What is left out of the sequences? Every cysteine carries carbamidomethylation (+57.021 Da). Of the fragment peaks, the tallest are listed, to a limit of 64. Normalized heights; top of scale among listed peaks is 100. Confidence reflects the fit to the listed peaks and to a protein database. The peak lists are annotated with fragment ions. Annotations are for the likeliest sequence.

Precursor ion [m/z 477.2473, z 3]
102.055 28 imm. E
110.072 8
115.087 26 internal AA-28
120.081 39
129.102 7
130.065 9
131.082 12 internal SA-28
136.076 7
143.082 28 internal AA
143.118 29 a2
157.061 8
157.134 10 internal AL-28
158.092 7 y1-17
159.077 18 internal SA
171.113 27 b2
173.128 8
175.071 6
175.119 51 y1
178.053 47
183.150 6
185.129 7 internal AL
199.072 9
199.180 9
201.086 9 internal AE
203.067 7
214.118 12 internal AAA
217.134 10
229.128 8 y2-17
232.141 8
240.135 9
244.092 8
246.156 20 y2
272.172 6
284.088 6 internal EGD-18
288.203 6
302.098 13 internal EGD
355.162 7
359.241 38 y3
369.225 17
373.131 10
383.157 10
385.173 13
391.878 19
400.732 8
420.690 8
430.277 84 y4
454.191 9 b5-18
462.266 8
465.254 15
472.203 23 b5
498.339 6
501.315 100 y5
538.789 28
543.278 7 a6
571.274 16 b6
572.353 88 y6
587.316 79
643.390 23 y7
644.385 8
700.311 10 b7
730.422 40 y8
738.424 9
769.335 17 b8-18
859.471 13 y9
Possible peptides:
#1 VAEGDVESAAAALAR (0.99)
Modifications: none
Formula: C59H100N18O23
Mass error: -0.6 ppm
Matched intensity: 63%
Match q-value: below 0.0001
Protein: Riboflavin biosynthesis protein (ribF, Q0RDS9)
Protein's organism: Frankia alni
Order not fixed by the main ion series: V1-A2, E3-D5

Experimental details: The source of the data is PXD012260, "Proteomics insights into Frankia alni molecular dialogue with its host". Origin (species): Frankia alni ACN14a. Sample details: strain: ACN14a. Digestion: trypsin. The instrument used was Q Exactive.